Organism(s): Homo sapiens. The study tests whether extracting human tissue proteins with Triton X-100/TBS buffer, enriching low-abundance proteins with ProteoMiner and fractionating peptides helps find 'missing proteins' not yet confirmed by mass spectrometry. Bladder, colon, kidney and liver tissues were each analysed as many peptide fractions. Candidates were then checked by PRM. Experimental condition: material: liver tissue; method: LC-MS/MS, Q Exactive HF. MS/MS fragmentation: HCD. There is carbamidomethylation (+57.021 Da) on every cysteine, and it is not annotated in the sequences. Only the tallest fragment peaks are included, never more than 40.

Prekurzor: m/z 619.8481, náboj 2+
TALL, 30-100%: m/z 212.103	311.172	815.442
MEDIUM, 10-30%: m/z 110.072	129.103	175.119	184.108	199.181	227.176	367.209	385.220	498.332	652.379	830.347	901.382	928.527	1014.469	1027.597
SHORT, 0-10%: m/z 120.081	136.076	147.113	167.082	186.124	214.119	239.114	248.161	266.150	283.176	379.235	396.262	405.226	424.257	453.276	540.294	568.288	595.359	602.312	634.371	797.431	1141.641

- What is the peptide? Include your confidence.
    PNVLYGPLHTK (0.99)

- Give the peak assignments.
  m/z 147.113: y1
m/z 248.161: y2
m/z 385.220: y3
m/z 595.359: y5
m/z 652.379: y6
m/z 815.442: y7
m/z 928.527: y8
m/z 1027.597: y9
m/z 1141.641: y10
m/z 212.103: b2
m/z 311.172: b3
m/z 424.257: b4
m/z 129.103: y1-H2O
m/z 367.209: y3-H2O
m/z 634.371: y6-H2O
m/z 797.431: y7-H2O
m/z 184.108: a2
m/z 283.176: a3
m/z 396.262: a4
m/z 186.124: internal NV-CO
m/z 214.119: internal NV
m/z 239.114: internal HT
m/z 405.226: internal GPLH
m/z 110.072: imm H
m/z 136.076: imm Y

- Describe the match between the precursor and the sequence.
  The theoretical m/z is 619.8482, which gives an error of -0.2 ppm.

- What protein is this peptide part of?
  Alpha-aminoadipic semialdehyde dehydrogenase (ALDH7A1, P49419), residues 365 to 375.

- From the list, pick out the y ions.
  y1, y2, y3, y5, y6, y7, y8, y9 and y10.

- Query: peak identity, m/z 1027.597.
  The signal at m/z 1027.597 is annotated y9: the last 9 residues (VLYGPLHTK), charge 1+.